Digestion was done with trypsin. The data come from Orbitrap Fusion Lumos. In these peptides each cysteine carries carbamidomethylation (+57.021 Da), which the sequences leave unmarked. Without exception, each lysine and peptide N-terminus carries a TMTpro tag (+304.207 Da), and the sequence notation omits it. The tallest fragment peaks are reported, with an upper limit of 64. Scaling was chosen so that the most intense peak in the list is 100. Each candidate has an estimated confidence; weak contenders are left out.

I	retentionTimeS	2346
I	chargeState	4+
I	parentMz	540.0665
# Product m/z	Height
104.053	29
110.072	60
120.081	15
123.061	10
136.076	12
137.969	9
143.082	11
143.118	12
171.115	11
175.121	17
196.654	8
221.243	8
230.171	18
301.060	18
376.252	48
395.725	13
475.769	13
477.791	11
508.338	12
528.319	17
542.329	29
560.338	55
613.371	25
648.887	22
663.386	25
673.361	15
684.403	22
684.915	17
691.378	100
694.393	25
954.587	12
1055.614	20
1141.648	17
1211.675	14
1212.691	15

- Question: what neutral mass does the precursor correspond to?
  First m/z − 1.00728, then × 4: 2156.237 Da.

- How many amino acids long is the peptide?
  A total of 15 residues.

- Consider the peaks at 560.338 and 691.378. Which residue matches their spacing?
  A difference of 131.040 is observed; it matches methionine (M), residue mass 131.040.

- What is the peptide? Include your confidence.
  APSMVAAAVTYSKPR (firm)

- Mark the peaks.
  - 104.053: immonium M
- 136.076: immonium Y
- 143.082: int. AA
- 143.118: int. VA-CO
- 171.115: int. VA
- 175.121: y(1)
- 376.252: b(1)
- 477.791: y(5)²⁺
- 528.319: y(6)²⁺
- 542.329: b(3)-H2O
- 560.338: b(3)
- 613.371: y(8)²⁺
- 648.887: y(9)²⁺
- 663.386: a(4)
- 673.361: b(4)-H2O
- 684.403: y(10)²⁺
- 691.378: b(4)
- 954.587: y(5)
- 1055.614: y(6)

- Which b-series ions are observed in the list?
  b1, b3 and b4.

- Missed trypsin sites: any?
  It has none.

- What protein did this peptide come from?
  ATP synthase F(0) complex subunit g, mitochondrial (Atp5mg, Q9CPQ8), residues 12 to 26.